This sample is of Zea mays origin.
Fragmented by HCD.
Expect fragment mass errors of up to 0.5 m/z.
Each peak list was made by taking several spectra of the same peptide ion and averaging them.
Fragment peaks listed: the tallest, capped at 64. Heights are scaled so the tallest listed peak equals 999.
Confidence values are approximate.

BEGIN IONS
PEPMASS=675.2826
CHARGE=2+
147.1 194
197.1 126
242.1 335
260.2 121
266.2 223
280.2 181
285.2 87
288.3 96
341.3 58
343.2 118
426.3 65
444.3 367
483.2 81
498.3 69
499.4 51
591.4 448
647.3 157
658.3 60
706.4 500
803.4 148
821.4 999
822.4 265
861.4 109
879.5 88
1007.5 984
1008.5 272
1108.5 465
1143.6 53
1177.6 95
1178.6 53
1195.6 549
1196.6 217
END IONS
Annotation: y1 = 147.1, y3 = 444.3, y4 = 591.4, y5 = 706.4, y6 = 821.4, y7 = 1007.5, y8 = 1108.5, y9 = 1195.6, b3 = 242.1, b4 = 343.2, y2-H2O = 266.2, y3-H2O = 426.3, y6-H2O = 803.4, y9-H2O = 1177.6, y6 13C = 822.4, y7 13C = 1008.5, y9 13C = 1196.6
What it could be: {"GPSTWDDFC[Carbamidomethyl]HK": 0.99}
Modified residues: carbamidomethylation on C9 | Bonds covered: 8 of 10